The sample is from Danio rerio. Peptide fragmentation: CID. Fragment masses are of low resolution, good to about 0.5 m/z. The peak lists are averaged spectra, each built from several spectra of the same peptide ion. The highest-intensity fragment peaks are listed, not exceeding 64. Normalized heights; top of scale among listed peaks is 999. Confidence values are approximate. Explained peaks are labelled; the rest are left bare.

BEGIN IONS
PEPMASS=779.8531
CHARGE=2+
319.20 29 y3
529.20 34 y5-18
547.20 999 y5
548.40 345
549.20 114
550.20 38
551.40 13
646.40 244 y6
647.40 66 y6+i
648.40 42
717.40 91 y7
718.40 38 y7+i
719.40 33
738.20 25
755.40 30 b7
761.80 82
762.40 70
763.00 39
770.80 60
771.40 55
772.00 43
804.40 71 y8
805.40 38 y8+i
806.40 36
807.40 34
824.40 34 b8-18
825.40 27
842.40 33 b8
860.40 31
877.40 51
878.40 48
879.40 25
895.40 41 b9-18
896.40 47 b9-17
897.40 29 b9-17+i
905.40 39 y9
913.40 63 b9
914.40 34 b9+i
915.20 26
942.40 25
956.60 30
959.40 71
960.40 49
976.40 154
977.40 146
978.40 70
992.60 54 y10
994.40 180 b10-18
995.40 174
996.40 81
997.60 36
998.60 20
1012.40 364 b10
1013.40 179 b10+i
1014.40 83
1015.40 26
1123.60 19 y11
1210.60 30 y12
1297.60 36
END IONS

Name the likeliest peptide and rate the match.
NFSSMSTSAVPMGSR
Confidence: 99%

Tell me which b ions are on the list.
b7, b8, b9 and b10.

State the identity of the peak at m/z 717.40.
m/z 717.40 represents y7, namely the last 7 residues (AVPMGSR), charge 1+.

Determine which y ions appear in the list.
y3, y5, y6, y7, y8, y9, y10, y11 and y12.

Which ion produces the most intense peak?
That's y5 at m/z 547.20, in other words the last 5 residues (PMGSR), charge 1+.